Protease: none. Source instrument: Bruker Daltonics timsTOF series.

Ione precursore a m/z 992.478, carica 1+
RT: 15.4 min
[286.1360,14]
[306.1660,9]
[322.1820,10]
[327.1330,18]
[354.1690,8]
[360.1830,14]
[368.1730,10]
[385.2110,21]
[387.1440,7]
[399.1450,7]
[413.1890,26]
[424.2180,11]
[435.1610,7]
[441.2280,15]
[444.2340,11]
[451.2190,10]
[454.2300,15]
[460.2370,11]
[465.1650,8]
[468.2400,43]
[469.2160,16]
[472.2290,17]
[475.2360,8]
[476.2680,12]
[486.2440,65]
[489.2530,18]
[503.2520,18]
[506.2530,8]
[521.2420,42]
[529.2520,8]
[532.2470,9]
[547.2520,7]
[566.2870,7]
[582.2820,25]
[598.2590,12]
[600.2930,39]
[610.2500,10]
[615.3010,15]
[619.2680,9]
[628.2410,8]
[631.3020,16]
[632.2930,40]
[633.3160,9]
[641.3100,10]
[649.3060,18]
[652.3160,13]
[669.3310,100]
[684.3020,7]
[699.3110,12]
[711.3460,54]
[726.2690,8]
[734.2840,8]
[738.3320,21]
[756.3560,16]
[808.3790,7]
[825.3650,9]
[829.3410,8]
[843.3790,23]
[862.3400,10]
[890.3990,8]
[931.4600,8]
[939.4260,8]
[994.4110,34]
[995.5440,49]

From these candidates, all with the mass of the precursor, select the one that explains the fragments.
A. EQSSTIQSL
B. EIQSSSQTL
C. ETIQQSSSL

The answer is ETIQQSSSL, option C.

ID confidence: 0.99
Labelled peaks: 306.1660 [y3+], 521.2420 [y5+], 649.3060 [y6+], 472.2290 [b4+], 600.2930 [b5+], 503.2520 [y5-H2O+], 631.3020 [y6-H2O+], 632.2930 [y6-NH3+], 454.2300 [b4-H2O+], 582.2820 [b5-H2O+], 669.3310 [b6-H2O+], 756.3560 [b7-H2O+], 843.3790 [b8-H2O+], 444.2340 [a4+]